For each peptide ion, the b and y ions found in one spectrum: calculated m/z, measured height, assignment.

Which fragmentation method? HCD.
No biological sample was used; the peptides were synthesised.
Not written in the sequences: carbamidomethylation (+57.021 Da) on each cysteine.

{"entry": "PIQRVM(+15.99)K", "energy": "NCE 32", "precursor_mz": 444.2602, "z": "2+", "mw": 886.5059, "peakList": [[147.113, 20, "y1"], [211.144, 21, "b2"], [393.217, 13, "y3"], [495.304, 16, "b4"], [677.376, 100, "y5"], [790.460, 59, "y6"]]}

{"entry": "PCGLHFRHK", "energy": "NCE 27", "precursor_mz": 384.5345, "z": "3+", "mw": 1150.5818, "peakList": [[147.113, 11, "y1"], [258.091, 12, "b2"], [283.131, 8, "b5^2+"], [284.172, 5, "y2"], [294.174, 3, "y4^2+"], [315.112, 7, "b3"], [362.704, 13, "y5^2+"], [419.246, 4, "y6^2+"], [428.196, 12, "b4"], [434.716, 7, "b7^2+"], [440.273, 7, "y3"], [447.756, 24, "y7^2+"], [503.245, 11, "b8^2+"], [527.772, 100, "y8^2+"], [565.255, 6, "b5"], [587.341, 29, "y4"], [724.400, 7, "y5"], [868.425, 3, "b7"]]}

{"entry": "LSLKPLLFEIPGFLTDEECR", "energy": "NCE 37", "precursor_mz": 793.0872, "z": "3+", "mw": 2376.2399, "peakList": [[175.119, 14, "y1"], [201.123, 8, "b2"], [335.150, 26, "y2"], [442.302, 3, "b4"], [464.192, 11, "y3"], [539.355, 4, "b5"], [593.235, 44, "y4"], [612.272, 25, "y10^2+"], [652.439, 9, "b6"], [708.262, 27, "y5"], [728.434, 15, "b13^2+"], [765.523, 31, "b7"], [809.309, 65, "y6"], [912.592, 18, "b8"], [922.393, 40, "y7"], [1041.634, 37, "b9"], [1069.462, 18, "y8"], [1126.483, 44, "y9"], [1154.718, 8, "b10"], [1223.536, 100, "y10"], [1336.620, 3, "y11"]]}

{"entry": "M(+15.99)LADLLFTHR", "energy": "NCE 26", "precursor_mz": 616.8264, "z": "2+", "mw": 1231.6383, "peakList": [[175.119, 11, "y1"], [261.127, 52, "b2"], [312.178, 12, "y2"], [332.164, 31, "b3"], [393.735, 2, "y6^2+"], [413.226, 28, "y3"], [447.191, 30, "b4"], [451.248, 3, "y7^2+"], [486.767, 13, "y8^2+"], [543.309, 5, "y9^2+"], [560.294, 67, "y4"], [673.378, 61, "y5"], [786.462, 36, "y6"], [820.427, 5, "b7"], [901.489, 69, "y7"], [921.475, 2, "b8"], [972.526, 100, "y8"], [1058.534, 4, "b9"], [1085.610, 9, "y9"]]}

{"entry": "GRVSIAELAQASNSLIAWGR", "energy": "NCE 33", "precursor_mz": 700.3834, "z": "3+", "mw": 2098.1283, "peakList": [[175.119, 44, "y1"], [232.140, 34, "y2"], [245.132, 5, "y4^2+"], [292.679, 6, "b6^2+"], [413.743, 34, "b8^2+"], [418.220, 32, "y3"], [449.261, 7, "b9^2+"], [489.257, 65, "y4"], [513.314, 7, "b5"], [584.352, 7, "b6"], [592.325, 10, "b12^2+"], [602.341, 61, "y5"], [713.394, 100, "b7"], [715.425, 41, "y6"], [802.457, 36, "y7"], [826.478, 56, "b8"], [897.515, 59, "b9"], [916.500, 35, "y8"], [1003.532, 72, "y9"], [1025.574, 23, "b10"], [1074.569, 61, "y10"], [1096.611, 8, "b11"], [1202.628, 17, "y11"]]}

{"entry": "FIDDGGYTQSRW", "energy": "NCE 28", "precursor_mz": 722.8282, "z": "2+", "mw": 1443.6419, "peakList": [[205.097, 5, "y1"], [261.160, 55, "b2"], [361.198, 7, "y2"], [376.187, 21, "b3"], [420.704, 1, "y6^2+"], [448.230, 19, "y3"], [477.725, 1, "y8^2+"], [491.214, 7, "b4"], [535.239, 1, "y9^2+"], [548.235, 2, "b5"], [576.289, 14, "y4"], [592.752, 1, "y10^2+"], [605.257, 2, "b6"], [620.783, 2, "b11^2+"], [649.294, 3, "y11^2+"], [677.337, 29, "y5"], [840.400, 12, "y6"], [869.368, 1, "b8"], [897.421, 16, "y7"], [954.443, 32, "y8"], [997.426, 1, "b9"], [1069.470, 25, "y9"], [1084.458, 1, "b10"], [1184.497, 100, "y10"], [1240.559, 2, "b11"], [1297.581, 4, "y11"]]}

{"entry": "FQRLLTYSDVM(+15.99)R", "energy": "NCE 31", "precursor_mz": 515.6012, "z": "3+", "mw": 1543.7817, "peakList": [[175.119, 11, "y1"], [211.115, 2, "y3^2+"], [216.621, 3, "b3^2+"], [268.628, 2, "y4^2+"], [273.163, 9, "b4^2+"], [276.134, 4, "b2"], [312.145, 7, "y5^2+"], [322.154, 10, "y2"], [329.705, 5, "b5^2+"], [380.229, 10, "b6^2+"], [393.676, 10, "y6^2+"], [421.223, 31, "y3"], [432.235, 14, "b3"], [461.761, 3, "b7^2+"], [505.277, 2, "b8^2+"], [536.250, 40, "y4"], [545.319, 22, "b4"], [562.790, 1, "b9^2+"], [623.282, 100, "y5"], [635.335, 12, "y10^2+"], [658.404, 36, "b5"], [699.364, 11, "y11^2+"], [759.451, 45, "b6"], [786.345, 33, "y6"], [887.393, 13, "y7"], [922.515, 9, "b7"], [1124.573, 2, "b9"]]}

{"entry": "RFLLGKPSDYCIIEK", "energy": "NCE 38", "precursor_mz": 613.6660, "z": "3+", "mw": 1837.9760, "peakList": [[147.113, 40, "y1"], [276.155, 25, "y2"], [304.177, 10, "b2"], [389.239, 16, "y3"], [406.761, 10, "b7^2+"], [417.261, 35, "b3"], [450.277, 3, "b8^2+"], [507.790, 21, "b9^2+"], [530.345, 52, "b4"], [562.768, 10, "y9^2+"], [587.366, 64, "b5"], [589.322, 17, "b10^2+"], [655.326, 12, "y11^2+"], [662.354, 12, "y5"], [669.337, 18, "b11^2+"], [715.461, 100, "b6"], [725.879, 4, "b12^2+"], [825.417, 15, "y6"], [899.546, 2, "b8"], [940.444, 12, "y7"], [1027.476, 27, "y8"], [1124.529, 14, "y9"], [1177.636, 2, "b10"]]}

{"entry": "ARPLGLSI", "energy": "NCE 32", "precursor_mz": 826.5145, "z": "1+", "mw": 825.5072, "peakList": [[219.134, 12, "y2"], [228.146, 78, "b2"], [438.282, 11, "b4"], [495.304, 12, "b5"], [599.376, 100, "y6"], [608.388, 18, "b6"], [695.420, 19, "b7"]]}

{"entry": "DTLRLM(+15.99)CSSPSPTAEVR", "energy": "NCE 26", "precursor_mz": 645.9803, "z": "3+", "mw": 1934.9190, "peakList": [[175.119, 3, "y1"], [217.082, 8, "b2"], [274.187, 9, "y2"], [300.179, 1, "b5^2+"], [330.166, 1, "b3"], [336.687, 42, "y6^2+"], [373.697, 8, "b6^2+"], [380.203, 3, "y7^2+"], [403.230, 2, "y3"], [428.730, 48, "y8^2+"], [453.712, 11, "b7^2+"], [472.246, 6, "y9^2+"], [474.267, 6, "y4"], [486.267, 7, "b4"], [497.228, 5, "b8^2+"], [540.744, 9, "b9^2+"], [575.315, 10, "y5"], [589.271, 1, "b10^2+"], [595.777, 1, "y11^2+"], [599.351, 6, "b5"], [632.787, 2, "b11^2+"], [669.295, 1, "y12^2+"], [672.367, 73, "y6"], [725.837, 1, "y13^2+"], [746.387, 20, "b6"], [759.400, 20, "y7"], [803.887, 2, "y14^2+"], [856.452, 100, "y8"], [860.429, 4, "y15^2+"], [906.417, 9, "b7"], [943.484, 12, "y9"], [993.449, 8, "b8"], [1030.516, 3, "y10"], [1080.481, 42, "b9"], [1190.547, 1, "y11"], [1264.566, 5, "b11"]]}

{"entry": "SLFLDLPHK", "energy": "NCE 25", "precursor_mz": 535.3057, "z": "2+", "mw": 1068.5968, "peakList": [[147.113, 100, "y1"], [201.123, 24, "b2"], [284.172, 2, "y2"], [348.192, 13, "b3"], [361.713, 1, "y6^2+"], [381.224, 11, "y3"], [435.248, 35, "y7^2+"], [461.276, 2, "b4"], [491.790, 3, "y8^2+"], [494.309, 7, "y4"], [576.303, 2, "b5"], [609.336, 12, "y5"], [722.420, 10, "y6"], [869.488, 17, "y7"]]}

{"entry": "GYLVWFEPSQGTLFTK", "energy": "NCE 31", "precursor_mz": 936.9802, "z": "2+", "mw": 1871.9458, "peakList": [[147.113, 3, "y1"], [221.092, 46, "b2"], [248.160, 8, "y2"], [334.176, 100, "b3"], [395.229, 9, "y3"], [433.245, 19, "b4"], [489.766, 2, "y9^2+"], [508.313, 8, "y4"], [609.361, 4, "y5"], [619.324, 12, "b5"], [666.382, 15, "y6"], [720.862, 1, "y12^2+"], [766.392, 5, "b6"], [794.441, 4, "y7"], [881.473, 6, "y8"], [895.435, 3, "b7"], [978.525, 93, "y9"], [1107.568, 27, "y10"], [1254.636, 37, "y11"], [1440.716, 29, "y12"], [1539.784, 4, "y13"]]}

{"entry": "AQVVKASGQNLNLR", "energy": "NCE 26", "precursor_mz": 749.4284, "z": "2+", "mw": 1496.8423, "peakList": [[175.119, 6, "y1"], [200.103, 38, "b2"], [288.203, 2, "y2"], [299.171, 74, "b3"], [398.240, 33, "b4"], [402.246, 5, "y3"], [515.330, 2, "y4"], [526.335, 2, "b5"], [550.812, 36, "y10^2+"], [597.372, 22, "b6"], [600.346, 38, "y11^2+"], [629.373, 6, "y5"], [649.881, 43, "y12^2+"], [684.404, 14, "b7"], [713.910, 7, "y13^2+"], [741.425, 20, "b8"], [757.432, 5, "y6"], [814.453, 28, "y7"], [869.484, 2, "b9"], [901.485, 59, "y8"], [972.522, 100, "y9"], [1100.617, 68, "y10"], [1199.686, 26, "y11"], [1298.754, 11, "y12"]]}

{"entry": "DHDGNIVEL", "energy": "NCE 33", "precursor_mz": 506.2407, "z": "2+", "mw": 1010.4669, "peakList": [[132.102, 41, "y1"], [253.093, 18, "b2"], [261.145, 8, "y2"], [368.120, 7, "b3"], [425.142, 8, "b4"], [539.184, 59, "b5"], [652.269, 100, "b6"], [751.337, 34, "b7"], [880.380, 6, "b8"]]}